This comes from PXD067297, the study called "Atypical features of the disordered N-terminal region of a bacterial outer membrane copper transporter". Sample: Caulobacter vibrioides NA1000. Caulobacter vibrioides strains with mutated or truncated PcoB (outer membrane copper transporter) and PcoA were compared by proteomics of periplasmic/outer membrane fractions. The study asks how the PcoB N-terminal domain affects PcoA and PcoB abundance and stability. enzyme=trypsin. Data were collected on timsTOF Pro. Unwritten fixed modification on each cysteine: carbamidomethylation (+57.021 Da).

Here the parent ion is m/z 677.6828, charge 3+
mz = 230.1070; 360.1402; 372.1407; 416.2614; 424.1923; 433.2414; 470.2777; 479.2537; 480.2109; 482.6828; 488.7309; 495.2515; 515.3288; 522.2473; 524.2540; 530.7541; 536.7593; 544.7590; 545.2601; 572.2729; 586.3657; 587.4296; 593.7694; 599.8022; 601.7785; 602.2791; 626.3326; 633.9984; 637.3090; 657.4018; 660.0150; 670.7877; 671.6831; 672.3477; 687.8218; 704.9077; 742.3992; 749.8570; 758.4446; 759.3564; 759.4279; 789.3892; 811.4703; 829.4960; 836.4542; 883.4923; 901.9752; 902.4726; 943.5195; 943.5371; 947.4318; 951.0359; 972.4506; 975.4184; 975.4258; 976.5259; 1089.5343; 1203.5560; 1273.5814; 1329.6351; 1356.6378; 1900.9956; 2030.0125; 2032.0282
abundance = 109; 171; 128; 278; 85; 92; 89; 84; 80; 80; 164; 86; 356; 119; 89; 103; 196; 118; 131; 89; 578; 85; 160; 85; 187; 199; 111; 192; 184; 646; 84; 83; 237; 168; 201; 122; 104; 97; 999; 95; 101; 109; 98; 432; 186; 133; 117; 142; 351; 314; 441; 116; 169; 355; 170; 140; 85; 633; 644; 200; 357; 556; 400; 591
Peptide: MPMAGHHNVLNATAAVAVAR [99%]
Modified residues: none
Molecular formula: C86H143N29O24S2
Calculated mass: 2030.0302 Da
Explained intensity: 52%
Cleavages seen: 11 of 19
Protein match: UDP-N-acetylmuramate--L-alanine ligase (murC, B8H086)
Protein's organism: Caulobacter vibrioides
Precursor neutral mass: 2030.027 Da
Residues the ladder does not order: A4-V9, A17-R20
Labelled peaks: 360.1402 is b3, 416.2614 is y4, 515.3288 is y5, 544.7590 is b10^2, 545.2601 is b10^2 isotope, 586.3657 is y6, 601.7785 is b11^2, 602.2791 is b11^2 isotope, 633.9984 is y19^3, 657.4018 is y7, 671.6831 is precursor-H2O^3, 687.8218 is b13^2, 749.8570 is b15-H2O^2, 758.4446 is y8, 811.4703 is y9-H2O, 829.4960 is y9, 836.4542 is y17^2, 901.9752 is y18^2, 902.4726 is y18^2 isotope, 943.5371 is y10, 947.4318 is a9, 975.4258 is b9, 1273.5814 is b12, 1356.6378 is b13-H2O